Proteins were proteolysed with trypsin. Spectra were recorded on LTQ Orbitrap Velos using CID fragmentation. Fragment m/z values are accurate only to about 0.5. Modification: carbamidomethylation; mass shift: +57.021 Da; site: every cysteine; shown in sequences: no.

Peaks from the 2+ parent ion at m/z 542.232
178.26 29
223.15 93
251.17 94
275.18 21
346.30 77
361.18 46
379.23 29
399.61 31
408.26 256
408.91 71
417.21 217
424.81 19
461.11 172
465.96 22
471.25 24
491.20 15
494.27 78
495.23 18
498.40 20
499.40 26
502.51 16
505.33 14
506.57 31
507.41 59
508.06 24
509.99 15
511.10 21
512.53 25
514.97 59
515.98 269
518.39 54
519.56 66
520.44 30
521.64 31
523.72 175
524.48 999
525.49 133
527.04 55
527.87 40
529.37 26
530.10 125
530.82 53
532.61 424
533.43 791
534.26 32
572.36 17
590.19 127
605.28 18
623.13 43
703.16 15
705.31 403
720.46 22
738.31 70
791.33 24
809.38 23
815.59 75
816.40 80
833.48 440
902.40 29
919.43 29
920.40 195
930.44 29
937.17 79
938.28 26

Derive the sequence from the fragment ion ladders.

The neutral mass of the precursor (m/z 542.232, 2+) is 1082.449 Da.

y ladder, read from the C-terminal end, beginning with water plus a proton (19.018):
y2 275.18: +256.16 = tentatively K/Q + K/Q
y3 346.30: +71.12 = A
y5 590.19: +243.89 = perhaps D + E, or F + P, or L/I + M, or M(+15.99) + P (order unknown)
y6 705.31: +115.12 = D
y7 833.48: +128.17 = K/Q
y8 920.40: +86.92 = S
Delta mass, final y ion to intact peptide (MH+): 163.06 = Y

b series, read from the N-terminus, starting from a proton (1.007):
b2 251.17: +250.16 = perhaps H + L/I, or S + Y (order unknown)
b3 379.23: +128.06 = K/Q
b4 494.27: +115.04 = D
b5 623.13: +128.86 = E
b6 738.31: +115.18 = D
b7 809.38: +71.07 = A
Last b ion to whole peptide (MH+, less water): 256.07 = tentatively K/Q + K/Q

So far the sequence reads YS(K/Q)DEDA<256.16>, with masses in place of the unread parts.

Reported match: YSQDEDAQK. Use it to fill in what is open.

256.16 = QK (calculated 256.154)
The peptide's calculated mass is 1082.452 Da.

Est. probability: 99%
What each peak is: 275.18 is y2, 346.30 is y3, 590.19 is y5, 705.31 is y6, 833.48 is y7, 417.21 is y7++, 920.40 is y8, 251.17 is b2, 379.23 is b3, 494.27 is b4, 623.13 is b5, 738.31 is b6, 809.38 is b7, 816.40 is y7-NH3, 408.26 is y7-H2O++, 902.40 is y8-H2O, 361.18 is b3-H2O, 605.28 is b5-H2O, 791.33 is b7-H2O, 919.43 is b8-H2O, 223.15 is a2, 461.11 is y4 or y8++, 533.43 is parent-H2O++, 495.23 is b4 isotope